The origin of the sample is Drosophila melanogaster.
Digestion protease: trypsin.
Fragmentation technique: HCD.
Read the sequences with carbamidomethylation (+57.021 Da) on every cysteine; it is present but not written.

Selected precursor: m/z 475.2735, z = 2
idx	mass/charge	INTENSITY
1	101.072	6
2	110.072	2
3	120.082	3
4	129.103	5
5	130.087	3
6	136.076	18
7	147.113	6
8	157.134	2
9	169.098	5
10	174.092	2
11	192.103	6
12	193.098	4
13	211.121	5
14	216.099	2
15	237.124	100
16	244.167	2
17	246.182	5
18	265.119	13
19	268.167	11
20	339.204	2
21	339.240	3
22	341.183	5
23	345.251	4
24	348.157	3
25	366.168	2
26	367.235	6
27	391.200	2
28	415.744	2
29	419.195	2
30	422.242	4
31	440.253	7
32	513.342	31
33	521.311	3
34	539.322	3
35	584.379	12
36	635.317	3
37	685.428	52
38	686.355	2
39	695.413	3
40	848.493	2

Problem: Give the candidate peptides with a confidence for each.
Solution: TYTAPAVVK
ID confidence: 0.99
Runners-up: none found

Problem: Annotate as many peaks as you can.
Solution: 129.103: y1-H2O | 130.087: y1-NH3 | 136.076: imm Y | 147.113: y1 | 169.098: internal-AP | 237.124: a2 | 246.182: y2 | 265.119: b2 | 268.167: internal-PAV | 339.204: internal-APAV | 341.183: internal-TAPA | 345.251: y3 | 348.157: b3-H2O | 366.168: b3 | 367.235: internal-PAVV | 415.744: y8-H2O^2 | 419.195: b4-H2O | 513.342: y5 | 584.379: y6 | 685.428: y7 | 686.355: b7-H2O | 848.493: y8

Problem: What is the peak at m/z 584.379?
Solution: Ion y6 is the peak at m/z 584.379: the last 6 residues (APAVVK), charge 1+.

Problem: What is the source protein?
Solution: RE22786p (Dmel\CG32603, Q8IR57), residues 136 to 144.

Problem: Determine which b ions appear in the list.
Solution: b2 and b3.